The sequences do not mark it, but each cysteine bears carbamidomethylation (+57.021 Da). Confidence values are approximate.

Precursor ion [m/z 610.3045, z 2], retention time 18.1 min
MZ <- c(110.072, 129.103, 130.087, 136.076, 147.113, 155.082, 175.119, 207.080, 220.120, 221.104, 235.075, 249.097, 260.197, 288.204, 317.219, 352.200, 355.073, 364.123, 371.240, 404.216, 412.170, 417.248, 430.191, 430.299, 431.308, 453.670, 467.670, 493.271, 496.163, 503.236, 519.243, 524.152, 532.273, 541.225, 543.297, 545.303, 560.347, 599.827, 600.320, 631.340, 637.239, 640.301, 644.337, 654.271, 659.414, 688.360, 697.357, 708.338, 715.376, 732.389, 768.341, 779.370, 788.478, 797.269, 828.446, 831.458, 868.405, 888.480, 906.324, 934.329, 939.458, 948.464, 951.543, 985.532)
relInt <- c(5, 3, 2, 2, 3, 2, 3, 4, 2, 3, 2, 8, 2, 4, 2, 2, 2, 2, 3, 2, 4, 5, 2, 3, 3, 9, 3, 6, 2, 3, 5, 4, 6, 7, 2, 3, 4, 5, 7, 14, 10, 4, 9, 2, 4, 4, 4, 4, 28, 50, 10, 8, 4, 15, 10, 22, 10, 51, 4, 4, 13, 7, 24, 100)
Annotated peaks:
175.119  y1
288.204  y2
417.248  y3
532.273  y4
631.340  y5
732.389  y6
831.458  y7
888.480  y8
985.532  y9
493.271  y9^2
235.075  b2
868.405  b9-CH4SO
207.080  a2
155.082  internal-PG
Rank 1: M[+15.9949]SPGVTVDELR
Certainty: 99%
Runners-up: none found
Precursor error: +2.5 ppm; Explained intensity: 50%; From protein: Probable N-acetyl-gamma-glutamyl-phosphate reductase, chloroplastic (PPAR00522_LOCUS6612, A0A7S0URU5); Protein positions: 281-291; Measured neutral mass: 1218.594 Da

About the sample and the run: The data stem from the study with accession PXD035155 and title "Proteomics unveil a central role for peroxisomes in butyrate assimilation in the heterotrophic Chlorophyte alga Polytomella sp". Sample species: Polytomella sp. SAG 198.80. The enzyme used for digestion was trypsin. What were the spectra measured on? Q Exactive HF.